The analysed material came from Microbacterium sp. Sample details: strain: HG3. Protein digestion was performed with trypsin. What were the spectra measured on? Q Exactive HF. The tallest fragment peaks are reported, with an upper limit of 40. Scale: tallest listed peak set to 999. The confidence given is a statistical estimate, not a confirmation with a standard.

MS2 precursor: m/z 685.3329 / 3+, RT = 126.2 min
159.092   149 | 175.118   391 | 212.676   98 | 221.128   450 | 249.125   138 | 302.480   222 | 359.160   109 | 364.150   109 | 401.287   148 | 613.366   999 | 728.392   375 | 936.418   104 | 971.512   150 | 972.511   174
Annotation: 159.092 [imm W]; 175.118 [y1]; 221.128 [a2]; 249.125 [b2]; 364.150 [b3]; 401.287 [y3]; 613.366 [y5]; 728.392 [y6]; 936.418 [b8]; 971.512 [y9]; 972.511 [y9 isotope]
Possible sequences:
* TFDLTDWGFSGVDPDLLR - strong
Chemical formula: C94H136N22O30
Error: -1.2 ppm
Explained intensity: 88%
Cleavages seen: 8 of 17
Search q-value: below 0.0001